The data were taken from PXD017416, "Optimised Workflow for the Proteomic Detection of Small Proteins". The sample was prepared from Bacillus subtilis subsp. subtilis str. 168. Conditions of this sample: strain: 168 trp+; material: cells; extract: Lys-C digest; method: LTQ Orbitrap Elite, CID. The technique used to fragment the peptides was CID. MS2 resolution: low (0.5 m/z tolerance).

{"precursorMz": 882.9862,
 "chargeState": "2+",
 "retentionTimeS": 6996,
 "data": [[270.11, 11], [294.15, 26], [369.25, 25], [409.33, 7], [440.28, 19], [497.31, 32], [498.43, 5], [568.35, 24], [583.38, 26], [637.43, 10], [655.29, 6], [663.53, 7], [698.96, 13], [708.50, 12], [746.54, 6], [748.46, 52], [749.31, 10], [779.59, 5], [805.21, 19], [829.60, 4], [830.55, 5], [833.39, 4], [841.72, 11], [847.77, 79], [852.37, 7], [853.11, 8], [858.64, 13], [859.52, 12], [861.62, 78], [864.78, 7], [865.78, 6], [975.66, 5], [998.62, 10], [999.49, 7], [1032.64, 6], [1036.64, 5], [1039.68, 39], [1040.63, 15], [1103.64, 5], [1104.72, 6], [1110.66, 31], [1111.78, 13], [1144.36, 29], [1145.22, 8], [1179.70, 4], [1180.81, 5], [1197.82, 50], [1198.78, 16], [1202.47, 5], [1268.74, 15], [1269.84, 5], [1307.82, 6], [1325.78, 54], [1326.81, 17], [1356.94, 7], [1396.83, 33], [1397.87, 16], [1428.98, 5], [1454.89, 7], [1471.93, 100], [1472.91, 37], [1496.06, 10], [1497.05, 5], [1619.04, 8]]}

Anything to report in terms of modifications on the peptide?
Yes, it bears carbamylation on the N-terminus.

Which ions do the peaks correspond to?
y2 at 294.15; y3 at 409.33; y6 at 779.59; y8 at 1039.68; y9 at 1110.66; y10 at 1197.82; y11 at 1268.74; y12 at 1325.78; y12 2+ at 663.53; y13 at 1396.83; y13 2+ at 698.96; y14 at 1496.06; y14 2+ at 748.46; y15 2+ at 805.21; b2 at 270.11; b3 at 369.25; b4 at 440.28; b5 at 497.31; b6 at 568.35; b7 at 655.29; b13 at 1356.94; b14 at 1471.93; b15 at 1619.04; y7-H2O at 858.64; y10-H2O at 1179.70; y10-NH3 at 1180.81; y12-H2O at 1307.82; b7-H2O at 637.43; b8-H2O at 708.50; b14-NH3 at 1454.89; b5 13C at 498.43; y8 13C at 1040.63; y9 13C at 1111.78; y10 13C at 1198.78; y11 13C at 1269.84; y12 13C at 1326.81; y13 13C at 1397.87; b14 13C at 1472.91; y14 13C at 1497.05

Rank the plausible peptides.
[Carbamyl]-LIVAGASAYPRTIDFK
Estimated confidence: high, 90%